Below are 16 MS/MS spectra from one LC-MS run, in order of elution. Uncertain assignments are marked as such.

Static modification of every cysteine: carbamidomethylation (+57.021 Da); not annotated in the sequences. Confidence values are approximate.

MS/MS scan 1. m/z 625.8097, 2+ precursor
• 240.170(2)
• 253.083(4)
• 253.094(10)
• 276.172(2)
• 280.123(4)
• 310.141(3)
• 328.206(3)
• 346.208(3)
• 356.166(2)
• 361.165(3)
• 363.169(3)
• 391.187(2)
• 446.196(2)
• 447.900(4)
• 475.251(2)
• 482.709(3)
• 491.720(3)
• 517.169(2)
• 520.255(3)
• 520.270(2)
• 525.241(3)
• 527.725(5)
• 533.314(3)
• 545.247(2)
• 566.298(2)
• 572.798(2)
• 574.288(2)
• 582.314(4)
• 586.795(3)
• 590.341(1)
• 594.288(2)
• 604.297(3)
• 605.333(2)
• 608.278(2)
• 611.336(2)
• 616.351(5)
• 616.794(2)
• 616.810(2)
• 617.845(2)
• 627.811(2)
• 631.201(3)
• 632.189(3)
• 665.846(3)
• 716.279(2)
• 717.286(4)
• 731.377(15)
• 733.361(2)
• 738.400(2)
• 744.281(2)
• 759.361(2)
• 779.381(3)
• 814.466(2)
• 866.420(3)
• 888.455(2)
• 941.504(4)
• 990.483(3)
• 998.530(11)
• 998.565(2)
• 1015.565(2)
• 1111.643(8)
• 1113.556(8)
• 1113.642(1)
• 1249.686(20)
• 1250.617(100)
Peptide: HDGPLPTAAESR 90%
Modified residues: none | Backbone bonds with an ion: 5 of 11 | Neutral mass: 1249.605 Da
Explained peaks:
mz,ion
253.094,b2
391.187,y3
520.255,b5
616.810,precursor-H2O++
731.377,y7
941.504,y9
998.530,y10
1113.556,y11
1250.617,precursor

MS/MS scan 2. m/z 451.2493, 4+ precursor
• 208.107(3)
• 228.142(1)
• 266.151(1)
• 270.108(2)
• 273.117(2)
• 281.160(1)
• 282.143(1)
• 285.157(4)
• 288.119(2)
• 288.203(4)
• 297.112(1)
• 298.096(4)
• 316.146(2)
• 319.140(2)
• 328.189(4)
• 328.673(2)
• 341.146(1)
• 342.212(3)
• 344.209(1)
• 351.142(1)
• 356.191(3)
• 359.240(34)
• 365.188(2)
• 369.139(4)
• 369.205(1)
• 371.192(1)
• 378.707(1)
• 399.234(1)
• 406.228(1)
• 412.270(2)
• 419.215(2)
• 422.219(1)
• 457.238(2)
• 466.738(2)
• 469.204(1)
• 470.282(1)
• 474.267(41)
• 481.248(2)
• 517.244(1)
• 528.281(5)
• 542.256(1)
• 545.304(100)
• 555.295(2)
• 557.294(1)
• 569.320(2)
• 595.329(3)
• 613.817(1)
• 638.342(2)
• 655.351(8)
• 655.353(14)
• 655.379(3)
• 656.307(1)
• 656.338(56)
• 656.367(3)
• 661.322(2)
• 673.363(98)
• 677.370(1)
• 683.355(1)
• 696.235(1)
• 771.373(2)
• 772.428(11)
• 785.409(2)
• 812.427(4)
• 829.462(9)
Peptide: QSGLAALIATHNHELAR 70%
Neutral mass: 1800.968 Da
Explained peaks:
mz,ion
228.142,y2-H2O
273.117,b3
342.212,y3-NH3
359.240,y3
457.238,b5
528.281,b6
673.363,y12++
785.409,y15-NH3++
Likely also present: AGVQADALR [z=2] - y2 288.203, b4 356.191, y4 474.267, b6 542.256, y5 545.304, y7 772.428

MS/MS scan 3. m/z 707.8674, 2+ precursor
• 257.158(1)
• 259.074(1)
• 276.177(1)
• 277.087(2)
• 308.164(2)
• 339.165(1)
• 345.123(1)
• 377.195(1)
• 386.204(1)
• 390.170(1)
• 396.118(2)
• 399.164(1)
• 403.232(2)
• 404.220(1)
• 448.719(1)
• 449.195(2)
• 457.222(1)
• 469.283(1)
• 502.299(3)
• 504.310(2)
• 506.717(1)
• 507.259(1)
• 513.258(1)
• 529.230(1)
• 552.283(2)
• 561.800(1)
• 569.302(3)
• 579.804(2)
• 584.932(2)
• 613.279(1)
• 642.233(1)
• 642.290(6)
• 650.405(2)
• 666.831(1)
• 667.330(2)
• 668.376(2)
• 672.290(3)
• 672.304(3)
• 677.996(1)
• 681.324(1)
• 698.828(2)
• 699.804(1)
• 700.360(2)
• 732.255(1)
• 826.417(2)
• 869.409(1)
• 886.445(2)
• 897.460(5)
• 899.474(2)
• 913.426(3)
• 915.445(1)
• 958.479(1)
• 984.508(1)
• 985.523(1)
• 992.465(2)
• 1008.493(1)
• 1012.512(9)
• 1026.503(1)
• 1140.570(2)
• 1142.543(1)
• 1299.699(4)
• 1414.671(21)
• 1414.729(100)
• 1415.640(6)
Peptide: DAERAEQLVQQK 90%
Modified residues: none | Backbone bonds with an ion: 5 of 11 | Neutral mass: 1413.720 Da
Explained peaks:
mz,ion
386.204,y3-NH3
403.232,y3
457.222,b8++
502.299,y4
672.290,b6
913.426,b8
984.508,a9
1012.512,b9
1140.570,b10
1299.699,y11
1414.729,precursor

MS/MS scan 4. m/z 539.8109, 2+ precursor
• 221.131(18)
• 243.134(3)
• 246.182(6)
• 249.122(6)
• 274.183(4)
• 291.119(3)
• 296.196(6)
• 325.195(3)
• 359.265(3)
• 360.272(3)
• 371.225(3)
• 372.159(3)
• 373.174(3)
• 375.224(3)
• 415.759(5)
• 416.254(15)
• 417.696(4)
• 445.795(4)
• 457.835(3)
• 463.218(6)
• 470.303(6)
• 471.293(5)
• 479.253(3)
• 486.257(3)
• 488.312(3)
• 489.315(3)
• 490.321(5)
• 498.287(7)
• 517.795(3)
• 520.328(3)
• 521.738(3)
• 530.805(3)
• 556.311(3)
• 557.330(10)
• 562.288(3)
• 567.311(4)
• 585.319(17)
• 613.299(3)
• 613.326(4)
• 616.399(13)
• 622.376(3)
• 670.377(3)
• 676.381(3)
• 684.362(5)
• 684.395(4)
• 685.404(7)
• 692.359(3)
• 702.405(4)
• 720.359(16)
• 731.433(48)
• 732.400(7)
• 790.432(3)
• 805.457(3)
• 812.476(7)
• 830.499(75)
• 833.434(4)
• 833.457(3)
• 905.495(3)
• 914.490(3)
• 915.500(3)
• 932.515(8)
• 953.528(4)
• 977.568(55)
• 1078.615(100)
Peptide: TFVDKELVK 99%
Modified residues: none | Backbone bonds with an ion: 8 of 8 | Neutral mass: 1077.607 Da
Explained peaks:
mz,ion
221.131,a2
243.134,EL internal
246.182,y2
249.122,b2
359.265,y3
373.174,DKE internal
415.759,y7++
463.218,b4
470.303,y4-H2O
486.257,DKEL internal
488.312,y4
530.805,precursor-H2O++
616.399,y5
692.359,a6
720.359,b6
731.433,y6
812.476,y7-H2O
830.499,y7
833.434,b7
914.490,b8-H2O
915.500,b8-NH3
932.515,b8
977.568,y8
1078.615,precursor

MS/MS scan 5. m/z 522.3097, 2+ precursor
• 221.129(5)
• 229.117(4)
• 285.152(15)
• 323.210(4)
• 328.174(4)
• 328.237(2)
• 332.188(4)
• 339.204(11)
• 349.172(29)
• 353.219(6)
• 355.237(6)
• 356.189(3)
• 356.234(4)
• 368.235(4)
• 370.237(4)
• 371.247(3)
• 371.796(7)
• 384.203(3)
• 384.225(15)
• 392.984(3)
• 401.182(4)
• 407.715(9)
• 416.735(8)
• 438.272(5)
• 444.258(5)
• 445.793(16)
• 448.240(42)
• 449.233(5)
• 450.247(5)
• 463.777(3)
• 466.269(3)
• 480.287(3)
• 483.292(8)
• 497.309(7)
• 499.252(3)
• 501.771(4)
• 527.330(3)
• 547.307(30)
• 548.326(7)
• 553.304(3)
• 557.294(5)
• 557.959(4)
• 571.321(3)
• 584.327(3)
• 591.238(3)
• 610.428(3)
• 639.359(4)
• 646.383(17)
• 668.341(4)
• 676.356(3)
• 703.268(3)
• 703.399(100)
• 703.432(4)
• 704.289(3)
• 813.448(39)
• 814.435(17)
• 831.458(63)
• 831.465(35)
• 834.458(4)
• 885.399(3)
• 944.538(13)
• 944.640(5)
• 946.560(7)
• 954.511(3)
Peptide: VLQGVVVSDK 99%
Modified residues: none | Backbone bonds with an ion: 7 of 9 | Neutral mass: 1042.605 Da
Explained peaks:
mz,ion
323.210,b3-H2O
349.172,y3
355.237,GVVV internal
384.225,QGVV internal
407.715,y8-NH3++
448.240,y4
480.287,b5-NH3
497.309,b5
547.307,y5
646.383,y6
703.399,y7
813.448,y8-H2O
814.435,y8-NH3
831.458,y8
944.538,y9

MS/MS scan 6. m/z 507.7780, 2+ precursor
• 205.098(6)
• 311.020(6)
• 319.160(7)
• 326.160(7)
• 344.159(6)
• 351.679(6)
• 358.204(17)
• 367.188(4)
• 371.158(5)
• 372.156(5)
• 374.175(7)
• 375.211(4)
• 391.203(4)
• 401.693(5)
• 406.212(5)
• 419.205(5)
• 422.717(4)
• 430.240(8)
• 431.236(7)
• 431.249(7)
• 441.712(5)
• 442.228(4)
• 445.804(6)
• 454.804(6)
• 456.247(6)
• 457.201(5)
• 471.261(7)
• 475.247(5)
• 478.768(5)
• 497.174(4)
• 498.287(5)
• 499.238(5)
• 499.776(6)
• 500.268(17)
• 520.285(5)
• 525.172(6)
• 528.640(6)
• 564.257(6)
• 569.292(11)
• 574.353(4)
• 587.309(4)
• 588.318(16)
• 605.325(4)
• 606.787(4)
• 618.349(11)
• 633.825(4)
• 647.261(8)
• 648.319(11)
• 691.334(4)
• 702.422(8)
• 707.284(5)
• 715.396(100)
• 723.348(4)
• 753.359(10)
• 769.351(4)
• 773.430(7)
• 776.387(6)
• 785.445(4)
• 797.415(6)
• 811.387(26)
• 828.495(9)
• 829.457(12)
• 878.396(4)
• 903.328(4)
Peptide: GELPSADVVK 90%
Modified residues: none | Backbone bonds with an ion: 3 of 9 | Neutral mass: 1013.541 Da
Explained peaks:
mz,ion
358.204,y7++
371.158,PSAD internal
569.292,PSADVV internal
618.349,y6
715.396,y7
828.495,y8

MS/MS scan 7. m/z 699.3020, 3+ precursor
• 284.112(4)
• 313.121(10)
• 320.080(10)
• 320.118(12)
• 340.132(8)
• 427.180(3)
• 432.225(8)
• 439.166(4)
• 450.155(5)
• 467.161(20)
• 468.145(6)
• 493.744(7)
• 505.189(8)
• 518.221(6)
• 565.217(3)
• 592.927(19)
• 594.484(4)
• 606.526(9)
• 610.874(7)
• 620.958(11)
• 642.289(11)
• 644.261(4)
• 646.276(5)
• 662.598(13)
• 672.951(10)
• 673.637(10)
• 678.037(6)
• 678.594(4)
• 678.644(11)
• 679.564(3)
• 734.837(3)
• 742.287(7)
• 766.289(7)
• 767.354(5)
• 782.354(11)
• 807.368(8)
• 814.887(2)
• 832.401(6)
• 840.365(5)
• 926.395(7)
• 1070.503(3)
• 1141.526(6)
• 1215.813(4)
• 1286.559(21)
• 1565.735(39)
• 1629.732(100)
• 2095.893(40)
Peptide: GDFM(+15.99)PM(+15.99)VANDGPHYGDNVK 90%
Modified residues: oxidation on M4 and oxidation on M6 | Backbone bonds with an ion: 5 of 18 | Neutral mass: 2094.884 Da
Explained peaks:
mz,ion
320.118,b3
439.166,a4
467.161,b4
493.744,y9++
592.927,y16+++
832.401,y7
1286.559,y12
1565.735,y15-CH4SO
1629.732,y15
2095.893,precursor

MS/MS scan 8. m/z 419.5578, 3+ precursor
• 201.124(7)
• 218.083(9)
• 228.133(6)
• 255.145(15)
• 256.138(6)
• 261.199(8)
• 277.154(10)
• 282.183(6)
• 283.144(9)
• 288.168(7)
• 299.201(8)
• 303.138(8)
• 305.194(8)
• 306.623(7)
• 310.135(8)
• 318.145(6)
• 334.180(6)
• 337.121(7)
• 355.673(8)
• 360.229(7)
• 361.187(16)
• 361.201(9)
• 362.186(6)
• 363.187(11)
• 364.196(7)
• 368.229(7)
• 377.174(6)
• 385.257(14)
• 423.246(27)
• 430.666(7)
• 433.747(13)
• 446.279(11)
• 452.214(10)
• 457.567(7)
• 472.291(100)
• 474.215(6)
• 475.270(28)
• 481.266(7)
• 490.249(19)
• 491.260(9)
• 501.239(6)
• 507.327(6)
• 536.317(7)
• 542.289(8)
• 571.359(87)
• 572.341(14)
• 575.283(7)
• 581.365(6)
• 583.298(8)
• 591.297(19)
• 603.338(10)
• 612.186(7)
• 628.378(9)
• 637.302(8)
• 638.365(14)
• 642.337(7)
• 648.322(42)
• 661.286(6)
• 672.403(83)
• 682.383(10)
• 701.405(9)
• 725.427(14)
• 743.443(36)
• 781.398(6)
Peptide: LKGFYGDISEK 90%
Modified residues: none | Backbone bonds with an ion: 6 of 10 | Neutral mass: 1255.652 Da
Explained peaks:
mz,ion
282.183,b3-NH3
363.187,y3
446.279,b4
491.260,b9++
591.297,y5
648.322,y6
781.398,b7

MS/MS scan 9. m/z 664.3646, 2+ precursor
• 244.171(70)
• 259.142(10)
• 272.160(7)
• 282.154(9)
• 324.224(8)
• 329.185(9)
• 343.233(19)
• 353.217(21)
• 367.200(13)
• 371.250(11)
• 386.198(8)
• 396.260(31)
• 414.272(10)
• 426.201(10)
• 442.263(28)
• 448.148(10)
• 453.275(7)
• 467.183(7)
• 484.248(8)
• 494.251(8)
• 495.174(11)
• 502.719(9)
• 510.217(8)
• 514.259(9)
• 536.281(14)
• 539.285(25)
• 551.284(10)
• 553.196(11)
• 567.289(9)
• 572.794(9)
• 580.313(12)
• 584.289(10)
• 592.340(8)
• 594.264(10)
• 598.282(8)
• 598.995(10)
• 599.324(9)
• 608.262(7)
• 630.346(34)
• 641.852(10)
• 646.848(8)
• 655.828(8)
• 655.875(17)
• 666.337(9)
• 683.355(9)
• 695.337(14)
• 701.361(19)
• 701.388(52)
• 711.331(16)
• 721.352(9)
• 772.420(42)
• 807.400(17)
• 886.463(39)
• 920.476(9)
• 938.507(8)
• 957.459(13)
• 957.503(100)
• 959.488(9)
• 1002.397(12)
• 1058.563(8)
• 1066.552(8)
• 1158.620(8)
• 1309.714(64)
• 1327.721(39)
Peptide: IGTVANAAGSLEPK 90%
Modified residues: none | Backbone bonds with an ion: 6 of 13 | Neutral mass: 1326.715 Da
Explained peaks:
mz,ion
272.160,b3
329.185,GTVA internal
353.217,b4-H2O
414.272,a5
442.263,b5
539.285,b6-NH3
630.346,y6
701.388,y7
772.420,y8
886.463,y9
938.507,b11-NH3
957.503,y10
1066.552,b12-H2O
1327.721,precursor

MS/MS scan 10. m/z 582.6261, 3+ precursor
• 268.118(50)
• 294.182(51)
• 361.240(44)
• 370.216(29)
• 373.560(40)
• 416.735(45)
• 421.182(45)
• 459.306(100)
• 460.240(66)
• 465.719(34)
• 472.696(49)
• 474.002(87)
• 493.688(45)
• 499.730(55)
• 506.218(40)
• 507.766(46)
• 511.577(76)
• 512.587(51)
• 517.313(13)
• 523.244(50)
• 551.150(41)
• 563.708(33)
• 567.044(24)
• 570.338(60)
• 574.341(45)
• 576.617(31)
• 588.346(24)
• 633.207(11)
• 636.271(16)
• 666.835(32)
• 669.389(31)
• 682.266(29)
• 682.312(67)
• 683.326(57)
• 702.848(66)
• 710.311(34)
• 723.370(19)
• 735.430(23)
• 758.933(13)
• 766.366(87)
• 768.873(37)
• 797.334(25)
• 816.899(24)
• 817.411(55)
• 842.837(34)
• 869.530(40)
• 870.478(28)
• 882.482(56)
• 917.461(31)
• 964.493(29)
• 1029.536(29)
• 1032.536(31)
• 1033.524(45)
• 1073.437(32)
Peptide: ITPAHDFNDFEVGKR 90%
Modified residues: none | Backbone bonds with an ion: 6 of 14 | Neutral mass: 1744.856 Da
Explained peaks:
mz,ion
294.182,b3-H2O
421.182,PAHD internal
459.306,y4
570.338,y5-H2O
576.617,precursor-H2O+++
588.346,y5
682.312,y11++
766.366,y13++
816.899,y14++
964.493,y8

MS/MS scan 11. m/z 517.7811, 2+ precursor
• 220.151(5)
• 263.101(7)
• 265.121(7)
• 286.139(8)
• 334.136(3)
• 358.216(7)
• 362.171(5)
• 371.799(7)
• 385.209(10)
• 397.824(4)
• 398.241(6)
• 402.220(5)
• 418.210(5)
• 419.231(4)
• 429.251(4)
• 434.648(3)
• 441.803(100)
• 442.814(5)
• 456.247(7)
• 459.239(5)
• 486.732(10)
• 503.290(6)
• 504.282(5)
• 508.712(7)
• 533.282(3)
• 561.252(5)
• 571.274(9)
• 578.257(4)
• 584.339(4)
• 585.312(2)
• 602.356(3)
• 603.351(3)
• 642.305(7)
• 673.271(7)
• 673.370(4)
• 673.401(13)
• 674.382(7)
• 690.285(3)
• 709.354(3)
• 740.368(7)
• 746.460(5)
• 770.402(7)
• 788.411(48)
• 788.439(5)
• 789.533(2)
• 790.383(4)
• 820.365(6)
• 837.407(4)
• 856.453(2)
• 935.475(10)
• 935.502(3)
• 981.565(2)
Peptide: VFDAVVADAK 99%
Modified residues: none | Backbone bonds with an ion: 5 of 9 | Neutral mass: 1033.548 Da
Explained peaks:
mz,ion
286.139,DAV internal
362.171,b3
385.209,DAVV internal
459.239,y9-H2O++
503.290,y5
584.339,y6-H2O
602.356,y6
770.402,y8-H2O
788.411,y8
935.475,y9

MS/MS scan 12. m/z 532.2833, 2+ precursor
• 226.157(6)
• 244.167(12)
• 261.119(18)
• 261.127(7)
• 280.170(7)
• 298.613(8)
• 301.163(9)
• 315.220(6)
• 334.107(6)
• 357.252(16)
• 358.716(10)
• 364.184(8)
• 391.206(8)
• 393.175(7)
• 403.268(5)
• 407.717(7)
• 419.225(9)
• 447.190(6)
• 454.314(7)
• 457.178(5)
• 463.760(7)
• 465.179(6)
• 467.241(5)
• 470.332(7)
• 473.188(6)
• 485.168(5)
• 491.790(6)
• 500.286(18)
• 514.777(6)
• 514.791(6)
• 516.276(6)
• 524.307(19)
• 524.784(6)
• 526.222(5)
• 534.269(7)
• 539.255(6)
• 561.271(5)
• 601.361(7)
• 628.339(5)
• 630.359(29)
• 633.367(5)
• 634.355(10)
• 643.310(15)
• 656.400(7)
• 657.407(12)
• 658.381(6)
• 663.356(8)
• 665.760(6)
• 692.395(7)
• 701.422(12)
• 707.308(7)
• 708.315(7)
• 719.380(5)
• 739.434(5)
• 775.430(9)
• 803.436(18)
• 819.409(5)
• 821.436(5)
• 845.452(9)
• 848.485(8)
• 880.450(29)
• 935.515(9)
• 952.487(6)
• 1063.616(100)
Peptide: M(+15.99)IM(+15.99)GELLPK 90%
Modified residues: oxidation on M1 and oxidation on M3 | Backbone bonds with an ion: 6 of 8 | Neutral mass: 1062.552 Da
Explained peaks:
mz,ion
226.157,y2-H2O
244.167,y2
261.127,b2
357.252,y3
465.179,b4
470.332,y4
643.310,b6-CH4SO
656.400,y6
707.308,b6
739.434,y7-CH4SO
803.436,y7

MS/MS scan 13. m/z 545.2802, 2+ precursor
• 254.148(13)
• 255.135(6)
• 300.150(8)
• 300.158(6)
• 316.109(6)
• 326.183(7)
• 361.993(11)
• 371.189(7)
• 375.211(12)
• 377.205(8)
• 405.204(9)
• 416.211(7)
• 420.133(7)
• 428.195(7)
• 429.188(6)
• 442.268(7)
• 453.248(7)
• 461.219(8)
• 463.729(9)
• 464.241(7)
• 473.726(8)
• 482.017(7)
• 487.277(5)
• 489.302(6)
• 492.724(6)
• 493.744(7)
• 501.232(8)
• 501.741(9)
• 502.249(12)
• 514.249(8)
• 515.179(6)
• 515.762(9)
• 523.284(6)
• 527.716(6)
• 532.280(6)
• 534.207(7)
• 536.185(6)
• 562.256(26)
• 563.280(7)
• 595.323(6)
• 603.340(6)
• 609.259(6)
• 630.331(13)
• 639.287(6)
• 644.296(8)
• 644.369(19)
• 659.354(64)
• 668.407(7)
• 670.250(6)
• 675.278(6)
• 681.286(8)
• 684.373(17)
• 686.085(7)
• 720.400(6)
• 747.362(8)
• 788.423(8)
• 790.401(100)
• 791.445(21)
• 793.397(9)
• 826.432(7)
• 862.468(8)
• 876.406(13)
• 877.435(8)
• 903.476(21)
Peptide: DAIMGNIPMK 90%
Modified residues: none | Backbone bonds with an ion: 4 of 9 | Neutral mass: 1088.546 Da
Explained peaks:
mz,ion
300.158,b3
375.211,y3
659.354,y6
790.401,y7
903.476,y8

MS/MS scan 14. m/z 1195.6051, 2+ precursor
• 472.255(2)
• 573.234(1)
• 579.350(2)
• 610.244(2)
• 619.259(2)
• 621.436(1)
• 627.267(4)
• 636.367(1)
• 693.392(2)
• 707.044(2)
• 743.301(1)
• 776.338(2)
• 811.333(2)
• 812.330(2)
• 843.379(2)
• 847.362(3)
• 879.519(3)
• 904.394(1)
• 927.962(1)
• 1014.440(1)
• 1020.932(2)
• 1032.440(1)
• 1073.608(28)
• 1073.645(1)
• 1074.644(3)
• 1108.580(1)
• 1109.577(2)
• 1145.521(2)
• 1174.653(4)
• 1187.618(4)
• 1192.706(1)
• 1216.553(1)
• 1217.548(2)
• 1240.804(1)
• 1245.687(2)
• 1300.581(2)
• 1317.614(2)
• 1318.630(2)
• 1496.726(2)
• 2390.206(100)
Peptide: SSPTNMASAGGAIATPPSVGGAYVVK 90%
Modified residues: none | Backbone bonds with an ion: 11 of 25 | Neutral mass: 2389.196 Da
Explained peaks:
mz,ion
579.350,y5
636.367,y6
693.392,y7
776.338,b8
847.362,b9
904.394,b10
1014.440,b12-H2O
1032.440,b12
1073.608,y11
1108.580,y24++
1145.521,b13
1174.653,y12
1216.553,b14
1245.687,y13
1300.581,b15-NH3
1317.614,b15
2390.206,precursor

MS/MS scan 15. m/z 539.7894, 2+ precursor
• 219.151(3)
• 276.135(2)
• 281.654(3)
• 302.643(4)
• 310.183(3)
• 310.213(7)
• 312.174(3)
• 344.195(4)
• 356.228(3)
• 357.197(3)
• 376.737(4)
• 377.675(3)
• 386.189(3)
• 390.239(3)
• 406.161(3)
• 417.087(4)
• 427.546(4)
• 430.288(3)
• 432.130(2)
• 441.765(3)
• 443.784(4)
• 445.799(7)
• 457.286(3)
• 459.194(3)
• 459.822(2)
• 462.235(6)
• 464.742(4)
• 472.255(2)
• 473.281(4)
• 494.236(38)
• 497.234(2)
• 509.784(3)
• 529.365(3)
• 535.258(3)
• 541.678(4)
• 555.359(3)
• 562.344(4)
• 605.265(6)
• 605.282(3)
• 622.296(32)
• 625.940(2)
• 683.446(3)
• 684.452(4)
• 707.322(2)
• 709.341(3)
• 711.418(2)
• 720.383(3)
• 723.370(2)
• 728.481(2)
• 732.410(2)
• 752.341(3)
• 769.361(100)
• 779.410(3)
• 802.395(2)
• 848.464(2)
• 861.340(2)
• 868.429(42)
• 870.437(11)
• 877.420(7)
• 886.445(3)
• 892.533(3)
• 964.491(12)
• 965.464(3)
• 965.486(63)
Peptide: LPVFQGFDR 99%
Modified residues: none | Backbone bonds with an ion: 5 of 8 | Neutral mass: 1077.564 Da
Explained peaks:
mz,ion
276.135,FQ internal
302.643,y5-H2O++
310.213,b3
344.195,PVF internal
457.286,b4
472.255,PVFQ internal
494.236,y4
605.265,y5-NH3
622.296,y5
752.341,y6-NH3
769.361,y6
868.429,y7
886.445,b8-H2O
965.486,y8

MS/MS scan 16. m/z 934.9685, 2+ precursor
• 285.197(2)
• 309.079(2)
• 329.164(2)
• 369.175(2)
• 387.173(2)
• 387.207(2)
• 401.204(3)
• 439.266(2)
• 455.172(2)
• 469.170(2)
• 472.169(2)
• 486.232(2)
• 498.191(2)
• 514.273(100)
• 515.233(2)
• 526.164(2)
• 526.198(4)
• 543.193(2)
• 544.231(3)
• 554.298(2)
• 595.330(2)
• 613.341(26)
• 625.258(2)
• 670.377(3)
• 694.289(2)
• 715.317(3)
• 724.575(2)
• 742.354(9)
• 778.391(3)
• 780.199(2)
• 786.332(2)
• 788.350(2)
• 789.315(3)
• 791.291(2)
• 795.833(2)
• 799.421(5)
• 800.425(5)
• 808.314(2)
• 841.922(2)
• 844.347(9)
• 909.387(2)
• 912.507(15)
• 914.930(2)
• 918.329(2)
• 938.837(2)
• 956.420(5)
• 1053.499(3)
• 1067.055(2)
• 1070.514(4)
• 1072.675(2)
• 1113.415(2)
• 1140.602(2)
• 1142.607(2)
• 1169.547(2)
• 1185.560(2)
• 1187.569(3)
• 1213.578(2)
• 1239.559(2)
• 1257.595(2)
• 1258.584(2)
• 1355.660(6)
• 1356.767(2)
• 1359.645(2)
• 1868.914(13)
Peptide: AVNDNGASDILWVPGANR 90%
Modified residues: none | Backbone bonds with an ion: 5 of 17 | Neutral mass: 1867.922 Da
Explained peaks:
mz,ion
514.273,y5
613.341,y6
625.258,b7-NH3
799.421,y7
844.347,b9
912.507,y8
1070.514,b11
1239.559,b12-NH3
1355.660,b13
1868.914,precursor

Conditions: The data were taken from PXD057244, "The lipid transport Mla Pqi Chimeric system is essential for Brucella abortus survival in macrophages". Sample from Brucella abortus. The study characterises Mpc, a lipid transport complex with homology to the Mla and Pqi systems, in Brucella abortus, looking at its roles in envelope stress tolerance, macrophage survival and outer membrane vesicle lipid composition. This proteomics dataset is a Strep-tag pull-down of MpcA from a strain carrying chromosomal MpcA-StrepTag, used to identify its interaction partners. Sample conditions: material: cell lysate; extract: Strep-tag affinity pull-down of MpcA (MagStrep XT beads). Proteolysis was carried out with trypsin. Instrument used: timsTOF Pro.